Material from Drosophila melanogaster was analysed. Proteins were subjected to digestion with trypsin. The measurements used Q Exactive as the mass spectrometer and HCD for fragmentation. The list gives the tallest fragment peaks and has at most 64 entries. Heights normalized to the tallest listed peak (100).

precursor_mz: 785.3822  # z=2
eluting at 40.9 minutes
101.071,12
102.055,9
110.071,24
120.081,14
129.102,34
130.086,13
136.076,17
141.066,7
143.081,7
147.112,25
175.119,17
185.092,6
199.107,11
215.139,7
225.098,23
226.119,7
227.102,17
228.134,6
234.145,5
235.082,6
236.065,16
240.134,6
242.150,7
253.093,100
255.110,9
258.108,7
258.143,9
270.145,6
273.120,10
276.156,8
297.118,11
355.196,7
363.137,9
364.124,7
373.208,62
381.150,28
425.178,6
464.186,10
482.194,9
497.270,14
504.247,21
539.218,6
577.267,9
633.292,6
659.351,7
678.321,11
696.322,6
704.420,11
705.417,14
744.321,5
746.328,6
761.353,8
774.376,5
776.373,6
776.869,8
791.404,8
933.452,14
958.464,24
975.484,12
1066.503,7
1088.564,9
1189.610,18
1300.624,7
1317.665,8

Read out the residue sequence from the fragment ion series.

Neutral mass 1568.750 Da (precursor m/z 785.3822, 2+).

y ladder, starting at 19.018 for water plus a proton, read from the C-terminus:
y1 147.112: +128.094 = K
y2 276.156: +129.044 = E
y3 373.208: +97.052 = P
y4 504.247: +131.039 = M
y5 633.292: +129.045 = E
y6 761.353: +128.061 = Q
y8 975.484: +214.131 = tentatively L/I + T, order unknown
y9 1088.564: +113.080 = L/I
y10 1189.610: +101.046 = T
y11 1317.665: +128.055 = Q
Delta (MH+ - last y): 252.09 = tentatively D + H, order unknown

For the b series, read from the N-terminus and start from a proton (1.007):
b2 253.093: +252.086 = tentatively D + H, order unknown
b3 381.150: +128.057 = Q
b4 482.194: +101.044 = T
b6 696.322: +214.128 = tentatively L/I + T, order unknown
b(n) 1066.503: +370.181 = a gap, left open

Between the cleavages of b 696.322 and y 975.484, by the precursor mass: 101.04 = T
Between the cleavages of b 696.322 and y 761.353, by the precursor mass: 113.09 = L/I

Putting the steps together: [252.086]QTLTLQEMPEK. This is not a full sequence. Mass does not tell L from I, so L stands for either.

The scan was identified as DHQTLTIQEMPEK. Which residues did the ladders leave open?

252.086 Da is DH, whose residues add up to 252.086.
The peptide's calculated mass is 1568.750 Da.

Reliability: 99%
Assigned peaks:
147.112  y1
276.156  y2
373.208  y3
504.247  y4
633.292  y5
761.353  y6
975.484  y8
1088.564  y9
1189.610  y10
1317.665  y11
659.351  y11^2+
253.093  b2
381.150  b3
482.194  b4
696.322  b6
1066.503  b9
129.102  y1-18
130.086  y1-17
258.143  y2-18
355.196  y3-18
744.321  y6-17
958.464  y8-17
1300.624  y11-17
235.082  b2-18
363.137  b3-18
364.124  b3-17
464.186  b4-18
577.267  b5-18
678.321  b6-18
791.404  b7-18
225.098  a2
776.373  precursor-18^2+
776.869  precursor-17^2+
199.107  int. PE-28
215.139  int. TL
227.102  int. PE
242.150  int. IQ
258.108  int. QE
101.071  immonium Q
102.055  immonium E
110.071  immonium H